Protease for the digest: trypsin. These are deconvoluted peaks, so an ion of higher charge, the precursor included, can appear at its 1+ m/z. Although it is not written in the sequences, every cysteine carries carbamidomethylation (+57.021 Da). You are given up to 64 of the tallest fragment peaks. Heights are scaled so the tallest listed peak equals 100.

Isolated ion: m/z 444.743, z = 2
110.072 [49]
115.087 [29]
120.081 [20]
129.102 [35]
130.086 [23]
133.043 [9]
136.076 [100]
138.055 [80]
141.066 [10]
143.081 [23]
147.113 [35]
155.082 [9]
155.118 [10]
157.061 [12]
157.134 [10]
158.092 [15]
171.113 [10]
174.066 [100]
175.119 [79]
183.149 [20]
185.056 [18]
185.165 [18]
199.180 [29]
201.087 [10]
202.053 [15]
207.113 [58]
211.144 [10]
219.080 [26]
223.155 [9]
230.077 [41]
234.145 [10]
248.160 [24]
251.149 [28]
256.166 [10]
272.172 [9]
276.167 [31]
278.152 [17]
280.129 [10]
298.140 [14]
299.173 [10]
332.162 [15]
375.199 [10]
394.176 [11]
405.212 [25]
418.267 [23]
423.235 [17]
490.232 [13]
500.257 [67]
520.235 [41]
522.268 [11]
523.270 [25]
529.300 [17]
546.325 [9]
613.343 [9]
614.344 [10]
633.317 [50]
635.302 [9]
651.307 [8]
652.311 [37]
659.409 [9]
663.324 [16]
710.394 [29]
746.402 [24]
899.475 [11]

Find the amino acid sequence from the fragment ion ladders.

For the precursor at m/z 444.743 in charge state 2+, the neutral mass is 887.471 Da.

y ladder (C-terminus first), start = water + proton (19.018):
y1 175.119: +156.101 = R
y2 276.167: +101.048 = T
y3 405.212: +129.045 = E
y4 520.235: +115.023 = D
y5 633.317: +113.082 = L/I
y6 746.402: +113.085 = L/I
What is left from the last y ion to MH+: 142.08 = a mass that would fit A + A

b fragments, read from the N-terminus, starting with one proton (1.007):
b2 143.081: +142.074 = a mass that would fit A + A
b3 256.166: +113.085 = L/I

Putting the steps together: [gap 142.074]LLDETR. This is not a full sequence. I and L are not distinguished.

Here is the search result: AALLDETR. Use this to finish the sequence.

Gap 142.074 -> AA (142.074)
Peptide mass: 887.471 Da (calculated).

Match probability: 99%
Explained peaks:
m/z 175.119: y(1)
m/z 633.317: y(5)
m/z 520.235: y(4)
m/z 276.167: y(2)
m/z 115.087: a(2)
m/z 405.212: y(3)
m/z 746.402: y(6)
m/z 143.081: b(2)
m/z 158.092: y(1)-17
m/z 256.166: b(3)